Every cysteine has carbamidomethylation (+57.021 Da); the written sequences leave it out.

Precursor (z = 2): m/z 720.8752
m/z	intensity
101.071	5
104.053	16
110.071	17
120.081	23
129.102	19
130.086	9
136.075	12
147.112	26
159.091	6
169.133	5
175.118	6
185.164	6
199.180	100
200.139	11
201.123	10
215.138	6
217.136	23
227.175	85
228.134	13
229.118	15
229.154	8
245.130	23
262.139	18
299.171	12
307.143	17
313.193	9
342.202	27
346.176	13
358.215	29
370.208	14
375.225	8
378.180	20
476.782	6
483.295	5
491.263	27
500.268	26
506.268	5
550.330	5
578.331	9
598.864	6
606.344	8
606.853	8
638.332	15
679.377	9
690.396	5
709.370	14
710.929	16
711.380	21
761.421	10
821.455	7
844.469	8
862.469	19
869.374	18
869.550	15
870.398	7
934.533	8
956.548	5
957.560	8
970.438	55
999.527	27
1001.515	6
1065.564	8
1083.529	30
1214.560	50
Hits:
- IIMLTCAFLACK (prob. 0.99)
Mods: only the fixed ones; Elemental formula: C64H109N15O16S3; Calculated monoisotopic mass: 1439.7339 Da; Cleavages seen: 9 of 11; Protein match: Cyclin-H (CCNH, P51946); Position in protein: 103-114; Order not shown by the fragments: T5-C6
Fragment ions: M immonium (104.053), F immonium (120.081), y1-H2O (129.102), y1-NH3 (130.086), y1 (147.112), a2 (199.180), internal LT (215.138), internal IM-CO (217.136), b2 (227.175), internal IM (245.130), y2 (307.143), internal MLT (346.176), b3 (358.215), y3 (378.180), y4 (491.263), y5 (638.332), y6 (709.370), y8 (970.438), y9 (1083.529), y10 (1214.560)

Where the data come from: The material is from Homo sapiens. Conditions of this sample: material: cell line; strain: 59M. The proteins underwent trypsin digestion. Fragmentation was done with HCD.